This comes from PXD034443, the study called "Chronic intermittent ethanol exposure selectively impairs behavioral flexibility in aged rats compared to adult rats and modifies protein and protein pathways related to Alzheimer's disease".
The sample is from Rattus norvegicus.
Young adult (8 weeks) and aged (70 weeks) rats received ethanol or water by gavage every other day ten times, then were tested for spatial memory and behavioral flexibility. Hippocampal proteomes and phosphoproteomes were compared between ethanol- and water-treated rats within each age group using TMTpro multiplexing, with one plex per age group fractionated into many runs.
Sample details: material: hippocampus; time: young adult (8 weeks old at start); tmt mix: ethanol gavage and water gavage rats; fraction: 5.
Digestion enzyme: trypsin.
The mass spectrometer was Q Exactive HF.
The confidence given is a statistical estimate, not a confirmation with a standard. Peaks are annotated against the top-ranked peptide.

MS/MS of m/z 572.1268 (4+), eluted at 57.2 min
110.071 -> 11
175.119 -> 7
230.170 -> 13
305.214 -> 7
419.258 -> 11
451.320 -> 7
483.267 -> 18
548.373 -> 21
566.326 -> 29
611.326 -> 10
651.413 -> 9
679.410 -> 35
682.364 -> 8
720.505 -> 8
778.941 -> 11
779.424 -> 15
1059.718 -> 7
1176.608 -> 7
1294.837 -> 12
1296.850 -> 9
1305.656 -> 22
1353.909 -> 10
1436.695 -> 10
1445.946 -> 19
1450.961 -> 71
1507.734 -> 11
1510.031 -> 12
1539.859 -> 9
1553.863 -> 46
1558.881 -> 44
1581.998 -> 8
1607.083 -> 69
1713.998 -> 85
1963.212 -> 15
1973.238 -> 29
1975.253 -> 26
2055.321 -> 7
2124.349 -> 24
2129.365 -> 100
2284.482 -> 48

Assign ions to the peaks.
m/z 305.214: whole tag
m/z 419.258: b1
m/z 451.320: y1
m/z 548.373: y2
m/z 566.326: b2
m/z 651.413: a3
m/z 679.410: b3
m/z 1059.718: int(PPK(+304.21)K(+304.21))
m/z 1510.031: y5
m/z 1607.083: y6

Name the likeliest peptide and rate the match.
(+304.21)-NFIPPK(+304.21)K(+304.21)PK(+304.21) (very high)

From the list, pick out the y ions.
y1, y2, y5 and y6.

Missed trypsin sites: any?
The chain stayed uncut after K6, which makes 1.